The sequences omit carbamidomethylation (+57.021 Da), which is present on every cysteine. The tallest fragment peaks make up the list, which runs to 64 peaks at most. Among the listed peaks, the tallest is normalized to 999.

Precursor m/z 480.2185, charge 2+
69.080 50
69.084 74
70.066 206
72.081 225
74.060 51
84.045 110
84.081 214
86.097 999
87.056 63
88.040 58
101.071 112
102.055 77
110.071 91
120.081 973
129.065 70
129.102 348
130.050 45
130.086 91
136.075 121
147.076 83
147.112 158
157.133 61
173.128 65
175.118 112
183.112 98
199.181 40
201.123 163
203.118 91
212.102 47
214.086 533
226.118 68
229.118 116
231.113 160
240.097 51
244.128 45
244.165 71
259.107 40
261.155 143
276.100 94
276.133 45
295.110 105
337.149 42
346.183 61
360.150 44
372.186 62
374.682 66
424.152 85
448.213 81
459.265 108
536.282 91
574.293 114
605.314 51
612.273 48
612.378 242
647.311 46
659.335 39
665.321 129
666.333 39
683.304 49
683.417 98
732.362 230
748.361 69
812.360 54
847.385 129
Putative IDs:
* FM(ox)EFQNK (0.99)
Mods: oxidation on M2 | Chemical formula: C43H62N10O13S | Share of listed intensity explained: 38% | Backbone bonds with an ion: 5 of 6 | Neutral mass: 958.422 Da
Fragment assignments: y1 = 147.112, y2 = 261.155, y4 = 536.282, y5 = 665.321, y6 = 812.360, b2 = 295.110, b3 = 424.152, y1-H2O = 129.102, y1-NH3 = 130.086, y2-NH3 = 244.128, y3-NH3 = 372.186, y5-H2O = 647.311, y6-CH4SO = 748.361, b2-CH4SO = 231.113, immonium E-H2O = 84.045, immonium K-NH3 = 84.081, immonium N = 87.056, immonium Q = 101.071, immonium E = 102.055, immonium F = 120.081
Likely co-fragmented peptide: LDGTDINGR (2+), giving y1 = 175.118, b2 = 229.118, y3 = 346.183, y4 = 459.265, y5 = 574.293, y7 = 732.362, y8 = 847.385

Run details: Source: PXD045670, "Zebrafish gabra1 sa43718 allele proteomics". The sample originates from Danio rerio. Digested with trypsin. Data were collected on Q Exactive.